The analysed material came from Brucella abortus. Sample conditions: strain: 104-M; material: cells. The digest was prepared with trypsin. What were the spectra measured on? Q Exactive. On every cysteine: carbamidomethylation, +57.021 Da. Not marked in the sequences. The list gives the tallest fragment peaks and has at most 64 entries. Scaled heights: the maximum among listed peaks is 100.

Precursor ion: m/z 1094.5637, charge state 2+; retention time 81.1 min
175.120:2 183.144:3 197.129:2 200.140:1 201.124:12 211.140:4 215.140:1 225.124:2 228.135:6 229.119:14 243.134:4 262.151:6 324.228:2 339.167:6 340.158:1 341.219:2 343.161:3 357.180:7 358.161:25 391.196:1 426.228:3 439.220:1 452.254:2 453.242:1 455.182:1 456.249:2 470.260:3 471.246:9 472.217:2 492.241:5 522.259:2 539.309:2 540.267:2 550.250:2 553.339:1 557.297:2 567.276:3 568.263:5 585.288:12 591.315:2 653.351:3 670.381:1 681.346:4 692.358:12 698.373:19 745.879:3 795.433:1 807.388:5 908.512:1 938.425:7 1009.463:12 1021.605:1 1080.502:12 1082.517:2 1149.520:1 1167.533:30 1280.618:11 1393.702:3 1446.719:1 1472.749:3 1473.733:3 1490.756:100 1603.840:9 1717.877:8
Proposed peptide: DIELNLPLLSAAMDTVTESR, probability 99%
Calculated mass: 2187.1093 Da | Mass error: +1.6 ppm | Explained intensity: 90% | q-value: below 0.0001 | Source protein: Inosine-5'-monophosphate dehydrogenase (guaB, Q577G1) | Location: 42-61 | Taxon: Brucella abortus | Residues the ladder does not order: D1-I2
Peak annotations: {"175.12": "y1", "200.14": "internal LN-CO", "201.12": "a2", "215.14": "internal IE-CO", "225.12": "internal IE-H2O", "228.14": "internal LN", "229.12": "b2", "243.13": "internal IE", "262.15": "y2", "324.23": "internal LPL", "339.17": "internal ELN-H2O", "341.22": "internal LNL", "357.18": "internal ELN", "358.16": "b3", "391.20": "y3", "470.26": "internal IELN", "471.25": "b4", "492.24": "y4", "553.34": "internal PLLSAA", "557.30": "a5", "567.28": "b5-H2O", "568.26": "b5-NH3", "585.29": "b5", "591.32": "y5", "670.38": "a6", "681.35": "b6-NH3", "692.36": "y6", "698.37": "b6", "745.88": "y14(2+)", "795.43": "b7", "807.39": "y7", "908.51": "b8", "938.43": "y8", "1009.46": "y9", "1080.50": "y10", "1149.52": "y11-H2O", "1167.53": "y11", "1280.62": "y12", "1393.70": "y13", "1472.75": "y14-H2O", "1473.73": "y14-NH3", "1490.76": "y14", "1603.84": "y15", "1717.88": "y16"}